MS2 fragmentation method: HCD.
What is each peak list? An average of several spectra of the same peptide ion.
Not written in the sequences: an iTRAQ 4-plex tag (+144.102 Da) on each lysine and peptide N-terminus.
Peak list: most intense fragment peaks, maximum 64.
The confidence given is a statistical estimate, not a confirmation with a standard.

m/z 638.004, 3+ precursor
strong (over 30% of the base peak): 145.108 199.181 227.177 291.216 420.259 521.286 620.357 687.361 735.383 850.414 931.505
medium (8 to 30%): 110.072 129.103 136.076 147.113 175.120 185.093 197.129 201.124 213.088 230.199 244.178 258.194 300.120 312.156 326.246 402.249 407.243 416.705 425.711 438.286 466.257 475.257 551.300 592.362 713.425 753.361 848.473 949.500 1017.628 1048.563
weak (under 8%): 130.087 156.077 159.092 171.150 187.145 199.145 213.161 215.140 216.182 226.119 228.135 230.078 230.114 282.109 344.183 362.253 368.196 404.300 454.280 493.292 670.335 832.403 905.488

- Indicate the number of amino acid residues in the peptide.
  14 residues long.

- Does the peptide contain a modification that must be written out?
  Nope.

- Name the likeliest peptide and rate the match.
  {"VYNVDLTIPDSMEK": "almost certain, 99%"}

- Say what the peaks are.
  imm Y 136.076; whole tag 145.108; internal PD-CO 185.093; internal LT-CO 187.145; internal LT-H2O 197.129; internal PD 213.088; internal LT 215.140; a1 216.182; b1 244.178; internal PDS-H2O 282.109; y1 291.216; internal PDS 300.120; y2-H2O 402.249; b2 407.243; y6-H2O^2 416.705; y2 420.259; y6^2 425.711; a3 493.292; b3 521.286; y3 551.300; a4 592.362; b4 620.357; y11-H2O^2 687.361; b5 735.383; y5 753.361; y6-H2O 832.403; b6 848.473; y6 850.414; b7-H2O 931.505

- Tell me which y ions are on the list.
  y1, y2, y3, y5 and y6.